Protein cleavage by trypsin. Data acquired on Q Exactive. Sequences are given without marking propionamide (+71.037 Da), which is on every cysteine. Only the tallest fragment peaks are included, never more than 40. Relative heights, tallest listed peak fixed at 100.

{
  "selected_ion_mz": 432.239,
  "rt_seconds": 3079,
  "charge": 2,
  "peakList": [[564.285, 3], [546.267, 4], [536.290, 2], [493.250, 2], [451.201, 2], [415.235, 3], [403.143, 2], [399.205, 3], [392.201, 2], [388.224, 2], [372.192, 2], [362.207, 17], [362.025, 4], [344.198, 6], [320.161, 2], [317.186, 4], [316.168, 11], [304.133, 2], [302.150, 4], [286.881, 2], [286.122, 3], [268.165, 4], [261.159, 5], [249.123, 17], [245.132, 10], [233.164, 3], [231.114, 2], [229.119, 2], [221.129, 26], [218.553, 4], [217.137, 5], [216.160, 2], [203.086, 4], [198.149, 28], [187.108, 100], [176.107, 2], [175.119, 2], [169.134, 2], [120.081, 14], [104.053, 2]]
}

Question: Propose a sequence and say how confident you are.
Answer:
1. TFLMALPA [fairly confident]

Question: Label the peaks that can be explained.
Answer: 104.053 immonium M | 120.081 immonium F | 187.108 y2 | 203.086 int(MA) | 217.137 int(LM-CO) | 221.129 a2 | 231.114 b2-H2O | 233.164 int(FL-CO) | 245.132 int(LM) | 249.123 b2 | 261.159 int(FL) | 316.168 int(LMA) | 344.198 b3-H2O | 362.207 b3 | 392.201 int(FLM) | 493.250 b4 | 536.290 a5 | 564.285 b5

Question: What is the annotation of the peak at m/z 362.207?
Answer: m/z 362.207: b3, the first 3 residues (TFL), charge 1+.

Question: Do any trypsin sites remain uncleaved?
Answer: Zero.